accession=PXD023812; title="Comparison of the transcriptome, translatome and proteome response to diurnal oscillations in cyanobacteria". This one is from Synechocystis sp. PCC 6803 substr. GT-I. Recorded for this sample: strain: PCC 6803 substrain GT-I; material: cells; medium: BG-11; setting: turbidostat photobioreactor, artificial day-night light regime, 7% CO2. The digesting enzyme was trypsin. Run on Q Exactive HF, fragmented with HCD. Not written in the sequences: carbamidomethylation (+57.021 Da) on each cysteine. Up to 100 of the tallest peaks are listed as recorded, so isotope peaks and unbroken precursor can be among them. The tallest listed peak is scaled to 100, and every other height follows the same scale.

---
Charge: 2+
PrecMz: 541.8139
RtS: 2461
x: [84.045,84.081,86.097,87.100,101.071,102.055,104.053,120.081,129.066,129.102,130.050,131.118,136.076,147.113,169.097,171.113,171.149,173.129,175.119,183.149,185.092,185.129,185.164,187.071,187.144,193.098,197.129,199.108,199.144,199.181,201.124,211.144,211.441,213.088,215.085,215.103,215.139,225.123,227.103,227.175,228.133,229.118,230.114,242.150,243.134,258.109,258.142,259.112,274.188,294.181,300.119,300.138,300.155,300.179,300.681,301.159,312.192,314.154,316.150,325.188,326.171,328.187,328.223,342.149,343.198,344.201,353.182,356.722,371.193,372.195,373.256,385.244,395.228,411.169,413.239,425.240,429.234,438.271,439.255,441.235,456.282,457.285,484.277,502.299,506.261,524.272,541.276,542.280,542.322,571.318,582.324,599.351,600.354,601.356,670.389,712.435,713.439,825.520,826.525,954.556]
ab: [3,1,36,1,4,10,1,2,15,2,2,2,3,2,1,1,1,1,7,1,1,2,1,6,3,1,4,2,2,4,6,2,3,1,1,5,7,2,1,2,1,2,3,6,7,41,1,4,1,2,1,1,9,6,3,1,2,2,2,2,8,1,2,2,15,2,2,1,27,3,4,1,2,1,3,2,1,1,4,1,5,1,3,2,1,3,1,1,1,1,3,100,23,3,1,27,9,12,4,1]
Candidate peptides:
1) AGEIIPEVVR - 0.99
PTMs: none | Molecular formula: C48H83N13O15 | Calculated monoisotopic mass: 1081.6132 Da | Precursor error: +0.1 ppm | Share of listed intensity explained: 85% | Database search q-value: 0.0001 | Protein match: DNA ligase (ligA, P72588) | Position in protein: 379-388 | Organism: Synechocystis sp. | Order taken from the database: A1-G2
Peak identities:
175.119	y1
274.188	y2
373.256	y3
502.299	y4
599.351	y5
300.179	y5 2+
712.435	y6
356.722	y6 2+
825.520	y7
954.556	y8
129.066	b2
258.109	b3
371.193	b4
484.277	b5
582.324	y5-NH3
353.182	b4-H2O
101.071	a2
230.114	a3
343.198	a4
456.282	a5
171.149	VV-CO internal
183.149	IP-CO internal
187.071	GE internal
199.108	PE-CO internal
199.144	VV internal
199.181	II-CO internal
201.124	EV-CO internal
211.144	IP internal
215.139	EI-CO internal
225.123	EI-H2O internal
227.103	PE internal
227.175	II internal
229.118	EV internal
243.134	EI internal
300.155	GEI internal
326.171	PEV internal
328.187	EVV internal
413.239	GEII internal
425.240	PEVV internal
439.255	IPEV internal
84.045	imm(E-H2O)
86.097	imm(L/I)
102.055	imm(E)
87.100	imm(L/I) M+1
259.112	b3 M+1
300.681	y5 2+ M+1
301.159	GEI internal M+1
344.201	a4 M+1
372.195	b4 M+1
457.285	a5 M+1
600.354	y5 M+1
601.356	y5 M+2
713.439	y6 M+1
826.525	y7 M+1